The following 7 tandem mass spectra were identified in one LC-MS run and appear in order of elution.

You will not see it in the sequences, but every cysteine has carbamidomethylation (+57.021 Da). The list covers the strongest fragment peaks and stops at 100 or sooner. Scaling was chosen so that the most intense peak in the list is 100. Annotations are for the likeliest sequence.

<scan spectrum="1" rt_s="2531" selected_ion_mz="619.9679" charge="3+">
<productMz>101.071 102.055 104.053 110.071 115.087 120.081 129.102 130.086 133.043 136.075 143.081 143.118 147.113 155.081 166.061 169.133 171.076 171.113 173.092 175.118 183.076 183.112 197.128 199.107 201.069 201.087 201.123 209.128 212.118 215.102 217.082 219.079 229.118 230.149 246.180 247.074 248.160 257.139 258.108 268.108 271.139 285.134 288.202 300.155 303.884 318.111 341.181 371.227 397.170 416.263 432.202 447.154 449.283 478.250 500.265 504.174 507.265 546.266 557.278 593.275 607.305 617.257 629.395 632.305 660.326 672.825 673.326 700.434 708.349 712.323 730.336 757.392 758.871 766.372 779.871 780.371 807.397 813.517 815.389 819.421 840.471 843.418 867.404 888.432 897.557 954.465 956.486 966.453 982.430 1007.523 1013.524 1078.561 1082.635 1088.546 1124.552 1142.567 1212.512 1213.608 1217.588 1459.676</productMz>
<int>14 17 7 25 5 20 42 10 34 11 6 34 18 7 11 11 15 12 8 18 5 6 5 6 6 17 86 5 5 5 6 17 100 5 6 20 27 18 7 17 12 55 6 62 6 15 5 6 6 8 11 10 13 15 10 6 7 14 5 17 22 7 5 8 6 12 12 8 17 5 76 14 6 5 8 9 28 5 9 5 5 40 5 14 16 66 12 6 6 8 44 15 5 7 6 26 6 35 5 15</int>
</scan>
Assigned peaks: 102.055 immonium E, 104.053 immonium M, 110.071 immonium H, 129.102 y1-H2O, 130.086 y1-NH3, 143.118 internal AV-CO, 147.113 y1, 171.113 internal AV, 173.092 internal EA-CO, 183.076 internal EA-H2O, 201.087 internal EA, 201.123 a2, 215.102 internal VN[Deamidated], 217.082 internal DT, 219.079 internal N[Deamidated]M-CO, 229.118 b2, 230.149 y2-H2O, 247.074 internal N[Deamidated]M, 248.160 y2, 258.108 internal AEG, 300.155 b3, 318.111 internal N[Deamidated]MA, 447.154 internal N[Deamidated]MAE, 478.250 y4, 507.265 y9++, 593.275 y5, 607.305 y11++, 672.825 y12++, 673.326 y12++ M+1, 712.323 y6-H2O, 730.336 y6, 779.871 y14++, 780.371 y14++ M+1, 815.389 y15++, 843.418 y7, 1013.524 y9, 1124.552 y10-H2O, 1142.567 y10, 1213.608 y11, 1459.676 y13
Candidate: VEAVN[Deamidated]MAEGIIHDTETK - secure

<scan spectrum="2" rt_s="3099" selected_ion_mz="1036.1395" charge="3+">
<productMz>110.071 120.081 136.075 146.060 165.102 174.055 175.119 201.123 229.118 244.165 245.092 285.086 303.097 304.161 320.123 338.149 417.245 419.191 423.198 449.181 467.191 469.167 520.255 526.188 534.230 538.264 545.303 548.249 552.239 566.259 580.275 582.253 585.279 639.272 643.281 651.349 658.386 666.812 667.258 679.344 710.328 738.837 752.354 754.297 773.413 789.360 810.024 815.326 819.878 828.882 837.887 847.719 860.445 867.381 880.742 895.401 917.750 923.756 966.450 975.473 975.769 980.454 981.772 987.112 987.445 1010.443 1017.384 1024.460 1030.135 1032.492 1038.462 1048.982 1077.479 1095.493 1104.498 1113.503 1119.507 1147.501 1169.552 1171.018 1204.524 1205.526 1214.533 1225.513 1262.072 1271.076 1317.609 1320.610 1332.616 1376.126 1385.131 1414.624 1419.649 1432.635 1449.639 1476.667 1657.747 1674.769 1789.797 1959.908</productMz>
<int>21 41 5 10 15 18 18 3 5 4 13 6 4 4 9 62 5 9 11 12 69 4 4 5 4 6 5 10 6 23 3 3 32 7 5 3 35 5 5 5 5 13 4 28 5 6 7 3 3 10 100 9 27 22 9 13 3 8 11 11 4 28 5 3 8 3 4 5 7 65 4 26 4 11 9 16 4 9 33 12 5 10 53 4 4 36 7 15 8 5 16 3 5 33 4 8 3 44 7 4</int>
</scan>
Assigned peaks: 110.071 immonium H, 120.081 immonium F, 136.075 immonium Y, 175.119 y1, 201.123 internal IS, 229.118 internal EV, 304.161 y2, 320.123 internal W[Trp->Kynurenin]E, 338.149 b2, 417.245 y3, 419.191 internal W[Trp->Kynurenin]EV, 423.198 internal HGID, 449.181 b3-H2O, 467.191 b3, 469.167 internal SDEH, 538.264 a4, 545.303 y4, 548.249 b4-H2O, 566.259 b4, 585.279 y10++, 643.281 internal PTGSYH, 651.349 a5, 658.386 y5, 666.812 y11++, 679.344 b5, 710.328 y12++, 738.837 y13++, 773.413 y6, 789.360 y14++, 828.882 y15-H2O++, 837.887 y15++, 860.445 y7, 880.742 y24+++, 895.401 y16++, 923.756 y25+++, 975.473 y8, 980.454 y18++, 987.112 y26+++, 987.445 y26+++ M+1, 1010.443 b8, 1030.135 parent-H2O+++, 1032.492 y9, 1048.982 y19++, 1104.498 y20-H2O++, 1113.503 y20++, 1119.507 a9, 1147.501 b9, 1169.552 y10, 1171.018 y21++, 1204.524 b10, 1205.526 y22-H2O++, 1214.533 y22++, 1262.072 y23-H2O++, 1271.076 y23++, 1317.609 b11, 1320.610 y24++, 1332.616 y11, 1376.126 y25-H2O++, 1385.131 y25++, 1414.624 b12-H2O, 1419.649 y12, 1432.635 b12, 1476.667 y13, 1657.747 y15-NH3, 1674.769 y15, 1789.797 y16, 1959.908 y18
Candidate: FW[Trp->Kynurenin]EVISDEHGIDPTGSYHGDSDLQLER - probable

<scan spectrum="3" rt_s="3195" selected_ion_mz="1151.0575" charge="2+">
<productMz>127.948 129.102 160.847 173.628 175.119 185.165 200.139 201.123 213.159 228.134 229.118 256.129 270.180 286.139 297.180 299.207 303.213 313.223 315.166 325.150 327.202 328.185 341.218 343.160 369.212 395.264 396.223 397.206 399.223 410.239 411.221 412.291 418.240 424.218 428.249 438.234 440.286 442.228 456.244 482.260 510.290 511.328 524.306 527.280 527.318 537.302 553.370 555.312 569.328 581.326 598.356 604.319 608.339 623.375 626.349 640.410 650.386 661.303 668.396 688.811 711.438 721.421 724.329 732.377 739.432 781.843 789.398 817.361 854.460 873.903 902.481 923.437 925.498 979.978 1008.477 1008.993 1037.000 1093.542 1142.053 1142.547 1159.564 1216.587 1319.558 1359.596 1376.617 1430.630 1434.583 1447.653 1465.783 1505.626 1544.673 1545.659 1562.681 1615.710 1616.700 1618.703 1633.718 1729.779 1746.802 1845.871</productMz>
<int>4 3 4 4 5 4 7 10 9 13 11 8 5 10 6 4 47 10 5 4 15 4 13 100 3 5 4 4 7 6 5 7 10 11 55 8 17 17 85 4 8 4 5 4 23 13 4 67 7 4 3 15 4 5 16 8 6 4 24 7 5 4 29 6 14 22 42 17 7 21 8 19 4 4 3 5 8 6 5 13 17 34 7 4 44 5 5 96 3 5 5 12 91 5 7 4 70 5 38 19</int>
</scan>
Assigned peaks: 129.102 y1-H2O, 185.165 internal IV-CO, 201.123 a2, 213.159 internal IV, 228.134 internal LGG, 229.118 b2, 270.180 internal GIV, 286.139 b3, 303.213 y2, 315.166 a4, 325.150 b4-H2O, 327.202 internal GGIV, 341.218 internal LGGI, 343.160 b4, 399.223 internal VLAN[Deamidated], 418.240 y3, 428.249 a5, 438.234 b5-H2O, 456.244 b5, 527.318 a6, 537.302 b6-H2O, 555.312 b6, 604.319 y4, 650.386 b7-H2O, 668.396 b7, 688.811 y11++, 711.438 a8, 721.421 b8-H2O, 724.329 y12++, 732.377 y5, 739.432 b8, 781.843 y13++, 789.398 y6, 817.361 y14++, 854.460 b9, 873.903 y15++, 902.481 y7, 923.437 y16++, 925.498 b10, 979.978 y17++, 1037.000 y19++, 1093.542 y20++, 1142.053 parent-H2O++, 1142.547 b12, 1159.564 y9, 1216.587 y10, 1359.596 y11-NH3, 1376.617 y11, 1430.630 y12-NH3, 1447.653 y12, 1544.673 y13-H2O, 1545.659 y13-NH3, 1562.681 y13, 1615.710 y14-H2O, 1616.700 y14-NH3, 1633.718 y14, 1729.779 y15-NH3, 1746.802 y15, 1845.871 y16
Candidate: DLGGIVLAN[Deamidated]ACGPCIGQWDRK - secure

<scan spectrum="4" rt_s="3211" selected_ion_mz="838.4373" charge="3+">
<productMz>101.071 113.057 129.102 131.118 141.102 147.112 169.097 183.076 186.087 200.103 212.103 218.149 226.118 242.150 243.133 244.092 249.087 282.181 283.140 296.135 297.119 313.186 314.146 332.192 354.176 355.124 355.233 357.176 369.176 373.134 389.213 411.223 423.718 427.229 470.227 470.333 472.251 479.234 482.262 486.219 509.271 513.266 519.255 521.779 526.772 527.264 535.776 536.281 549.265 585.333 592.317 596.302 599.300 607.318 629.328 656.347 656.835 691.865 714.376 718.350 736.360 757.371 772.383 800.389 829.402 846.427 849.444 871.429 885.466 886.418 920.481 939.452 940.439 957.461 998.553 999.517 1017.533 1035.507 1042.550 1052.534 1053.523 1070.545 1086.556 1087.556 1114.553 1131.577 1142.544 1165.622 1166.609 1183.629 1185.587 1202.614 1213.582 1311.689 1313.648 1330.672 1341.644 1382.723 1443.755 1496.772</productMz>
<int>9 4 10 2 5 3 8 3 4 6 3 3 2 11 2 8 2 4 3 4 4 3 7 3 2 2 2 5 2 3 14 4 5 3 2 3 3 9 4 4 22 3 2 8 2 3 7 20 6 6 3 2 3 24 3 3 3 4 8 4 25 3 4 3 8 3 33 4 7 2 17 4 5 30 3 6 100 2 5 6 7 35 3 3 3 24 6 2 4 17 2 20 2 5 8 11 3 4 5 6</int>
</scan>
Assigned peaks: 101.071 immonium Q, 129.102 y1-H2O, 141.102 internal PA-CO, 147.112 y1, 169.097 internal PA, 186.087 b2, 200.103 internal QA, 212.103 internal NP, 218.149 y2, 242.150 internal QI, 243.133 internal LE, 244.092 internal DQ, 282.181 internal PAL, 283.140 internal ANP, 313.186 internal IQA, 314.146 internal QAN, 332.192 y3, 354.176 b4-NH3, 355.124 internal EDQ-H2O, 355.233 internal QII, 357.176 internal DQI, 373.134 internal EDQ, 389.213 y4, 411.223 internal PALE, 427.229 internal IQAN, 470.227 b9-H2O++, 472.251 b5, 479.234 b9++, 482.262 internal PALEA, 486.219 internal LEDQ, 509.271 y10++, 519.255 y5-NH3, 526.772 b10-H2O++, 527.264 b10-NH3++, 535.776 b10++, 536.281 y5, 585.333 b6, 592.317 b11++, 607.318 y6, 629.328 internal PALEAF, 656.347 b12++, 656.835 y13-H2O++, 691.865 b13++, 714.376 b7, 718.350 y7-H2O, 736.360 y7, 829.402 b8, 849.444 y8, 920.481 y9, 939.452 b9-H2O, 940.439 b9-NH3, 957.461 b9, 999.517 y10-H2O, 1017.533 y10, 1042.550 a10, 1052.534 b10-H2O, 1053.523 b10-NH3, 1070.545 b10, 1114.553 y11-NH3, 1131.577 y11, 1165.622 b11-H2O, 1166.609 b11-NH3, 1183.629 b11, 1185.587 y12-NH3, 1202.614 y12, 1311.689 b12, 1313.648 y13-NH3, 1330.672 y13, 1382.723 b13, 1443.755 y14, 1496.772 b14
Candidate: ANKGTLEDQIIQANPALEAFGNAK - secure

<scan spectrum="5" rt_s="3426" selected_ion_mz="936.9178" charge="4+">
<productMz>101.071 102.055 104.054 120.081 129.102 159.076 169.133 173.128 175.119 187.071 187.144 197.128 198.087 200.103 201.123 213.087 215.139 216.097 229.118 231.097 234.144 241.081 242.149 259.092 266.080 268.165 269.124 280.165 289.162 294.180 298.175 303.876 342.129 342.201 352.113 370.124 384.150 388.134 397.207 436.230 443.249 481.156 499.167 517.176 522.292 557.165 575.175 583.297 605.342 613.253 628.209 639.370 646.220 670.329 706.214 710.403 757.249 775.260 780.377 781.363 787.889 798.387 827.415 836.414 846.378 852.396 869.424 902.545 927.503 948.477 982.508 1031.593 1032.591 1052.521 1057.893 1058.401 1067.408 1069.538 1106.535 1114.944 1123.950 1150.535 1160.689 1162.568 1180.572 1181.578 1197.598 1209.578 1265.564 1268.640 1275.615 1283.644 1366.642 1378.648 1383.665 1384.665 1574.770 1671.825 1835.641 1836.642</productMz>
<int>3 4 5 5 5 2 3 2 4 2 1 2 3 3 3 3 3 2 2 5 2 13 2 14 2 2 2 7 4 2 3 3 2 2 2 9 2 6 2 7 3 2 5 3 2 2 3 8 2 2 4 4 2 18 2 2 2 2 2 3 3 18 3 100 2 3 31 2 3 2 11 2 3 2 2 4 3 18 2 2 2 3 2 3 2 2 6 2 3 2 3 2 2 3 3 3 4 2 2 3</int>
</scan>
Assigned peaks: 101.071 immonium Q, 102.055 a1, 120.081 immonium F, 159.076 internal DA-CO, 169.133 internal PV-CO, 173.128 internal VT-CO, 175.119 y1, 187.071 internal DA, 187.144 internal TL-CO, 197.128 internal PV, 198.087 internal QS-H2O, 200.103 internal AQ, 201.123 internal VT, 215.139 internal TL, 216.097 internal QS, 229.118 internal LD, 231.097 a2, 241.081 b2-H2O, 259.092 b2, 268.165 internal APV, 280.165 internal PVT-H2O, 289.162 y2, 298.175 internal PVT, 342.201 internal LLD, 370.124 b3-H2O, 388.134 b3, 436.230 y3, 443.249 internal TLLD, 499.167 b4-H2O, 517.176 b4, 583.297 y4, 628.209 b5-H2O, 639.370 internal PVTLLD, 646.220 b5, 670.329 y5, 757.249 b6-H2O, 775.260 b6, 780.377 y6-H2O, 781.363 y6-NH3, 798.387 y6, 852.396 y7-NH3, 869.424 y7, 982.508 y8, 1052.521 y9-NH3, 1058.401 b18-NH3++, 1069.538 y9, 1114.944 b19-NH3++, 1180.572 y10-NH3, 1181.578 y10-NH3 M+1, 1197.598 y10, 1268.640 y11, 1366.642 y12-NH3, 1383.665 y12, 1384.665 y12 M+1, 1835.641 b15, 1836.642 b15 M+1
Candidate: EEEEEEEDDDEEEKAPVTLLDAQSLAQSFFNR picked at isotope +3 - secure

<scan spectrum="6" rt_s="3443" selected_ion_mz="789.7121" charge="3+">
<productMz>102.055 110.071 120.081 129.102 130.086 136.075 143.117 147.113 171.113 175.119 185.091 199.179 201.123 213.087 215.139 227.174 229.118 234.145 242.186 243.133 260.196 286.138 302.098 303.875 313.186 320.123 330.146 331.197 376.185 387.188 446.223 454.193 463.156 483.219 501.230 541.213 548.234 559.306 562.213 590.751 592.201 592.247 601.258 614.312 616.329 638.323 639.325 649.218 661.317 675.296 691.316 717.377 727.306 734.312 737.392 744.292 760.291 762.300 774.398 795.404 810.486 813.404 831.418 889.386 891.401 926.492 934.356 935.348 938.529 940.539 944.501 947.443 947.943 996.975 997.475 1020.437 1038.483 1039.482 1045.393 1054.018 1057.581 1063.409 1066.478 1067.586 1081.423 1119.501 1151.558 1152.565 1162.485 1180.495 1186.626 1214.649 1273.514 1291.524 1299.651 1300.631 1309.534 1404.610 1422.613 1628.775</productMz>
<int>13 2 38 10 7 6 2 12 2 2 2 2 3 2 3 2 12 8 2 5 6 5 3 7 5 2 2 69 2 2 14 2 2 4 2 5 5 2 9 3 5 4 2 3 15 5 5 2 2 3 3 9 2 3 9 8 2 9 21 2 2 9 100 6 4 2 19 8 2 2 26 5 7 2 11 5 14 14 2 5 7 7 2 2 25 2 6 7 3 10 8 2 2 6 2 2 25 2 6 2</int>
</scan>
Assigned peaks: 102.055 immonium E, 120.081 immonium F, 129.102 y1-H2O, 130.086 y1-NH3, 143.117 internal GI-CO, 147.113 y1, 171.113 internal GI, 185.091 internal PS, 199.179 internal LL-CO, 201.123 internal VE-CO, 213.087 internal DP, 215.139 internal EL-CO, 227.174 internal LL, 229.118 internal VE, 234.145 y2, 243.133 internal EL, 286.138 internal IGD, 313.186 y3-H2O, 320.123 internal GDF, 331.197 y3, 376.185 internal FVE, 387.188 internal TGLD, 446.223 y4, 463.156 b5, 559.306 y5, 592.201 b6, 616.329 y6, 649.218 b7, 717.377 y7, 734.312 a8, 744.292 b8-H2O, 762.300 b8, 774.398 y8, 813.404 y9-H2O, 831.418 y9, 926.492 y10-H2O, 934.356 b10, 944.501 y10, 1057.581 y11, 1063.409 b11-H2O, 1081.423 b11, 1162.485 b12-H2O, 1180.495 b12, 1186.626 y12, 1291.524 b13-H2O, 1309.534 b13, 1404.610 b14-H2O, 1422.613 b14
Candidate: SSAGCEGIGDFVELLGGTGLDPSK picked at isotope +1 - secure

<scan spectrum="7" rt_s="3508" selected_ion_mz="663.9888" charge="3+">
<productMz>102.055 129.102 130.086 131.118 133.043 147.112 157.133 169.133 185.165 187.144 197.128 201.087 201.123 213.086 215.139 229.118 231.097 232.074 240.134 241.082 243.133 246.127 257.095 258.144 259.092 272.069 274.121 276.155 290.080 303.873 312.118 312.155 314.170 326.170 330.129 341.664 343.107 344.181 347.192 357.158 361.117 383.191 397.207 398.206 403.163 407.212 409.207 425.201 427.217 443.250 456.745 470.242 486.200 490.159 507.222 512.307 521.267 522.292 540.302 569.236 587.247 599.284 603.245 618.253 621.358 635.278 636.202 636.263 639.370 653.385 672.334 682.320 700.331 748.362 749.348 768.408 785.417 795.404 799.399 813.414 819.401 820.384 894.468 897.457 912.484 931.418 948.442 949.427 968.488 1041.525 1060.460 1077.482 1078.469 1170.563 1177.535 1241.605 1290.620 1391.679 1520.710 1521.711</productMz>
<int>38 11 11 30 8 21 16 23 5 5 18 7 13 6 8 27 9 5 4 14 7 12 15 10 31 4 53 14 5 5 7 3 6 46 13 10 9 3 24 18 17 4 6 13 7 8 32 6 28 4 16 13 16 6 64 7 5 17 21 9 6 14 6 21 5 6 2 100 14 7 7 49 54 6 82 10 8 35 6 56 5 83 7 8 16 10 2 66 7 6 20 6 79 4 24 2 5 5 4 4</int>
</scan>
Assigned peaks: 102.055 immonium E, 129.102 y1-H2O, 130.086 y1-NH3, 133.043 immonium C(cam), 147.112 y1, 169.133 internal PV-CO, 187.144 internal TL-CO, 197.128 internal PV, 201.087 internal EA, 201.123 internal VE-CO, 213.086 internal ET-H2O, 215.139 internal TL, 229.118 internal VE, 231.097 internal ET, 232.074 internal CA, 241.082 internal EE-H2O, 243.133 internal IQ[Deamidated], 246.127 a2, 258.144 y2-H2O, 259.092 internal EE, 274.121 b2, 276.155 y2, 290.080 internal Q[Deamidated]C, 312.118 internal EEA-H2O, 314.170 internal EAI, 326.170 internal PVE, 330.129 internal EEA, 344.181 internal ETL, 347.192 y3, 357.158 internal CPV, 361.117 internal Q[Deamidated]CA, 403.163 internal IQ[Deamidated]C, 427.217 internal PVET, 443.250 internal VETL, 470.242 b4, 486.200 internal CPVE, 490.159 internal Q[Deamidated]CAE, 507.222 y4, 540.302 internal PVETL, 599.284 b5, 618.253 y5-H2O, 636.263 y5, 639.370 internal PVETLV, 672.334 a6, 682.320 b6-H2O, 700.331 b6, 749.348 y6, 785.417 a7, 795.404 b7-H2O, 813.414 b7, 820.384 y7, 894.468 b8-H2O, 912.484 b8, 931.418 y8-H2O, 949.427 y8, 1041.525 b9, 1060.460 y9-H2O, 1078.469 y9, 1170.563 b10, 1177.535 y10, 1241.605 b11, 1290.620 y11, 1391.679 y12, 1520.710 y13, 1521.711 y13 M+1
Candidate: ICPVETLVEEAIQ[Deamidated]CAEK - secure

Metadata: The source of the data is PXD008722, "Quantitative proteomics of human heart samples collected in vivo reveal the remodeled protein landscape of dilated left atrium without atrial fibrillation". Derived from Homo sapiens. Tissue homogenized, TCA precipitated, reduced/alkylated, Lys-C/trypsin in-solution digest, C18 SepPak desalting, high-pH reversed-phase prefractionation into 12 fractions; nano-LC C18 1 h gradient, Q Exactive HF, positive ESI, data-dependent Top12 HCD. Conditions of this sample: material: right atrium biopsy; clinical group: mitral valve regurgitation; fraction: 12. Protein digestion was performed with trypsin. Frag. method: HCD.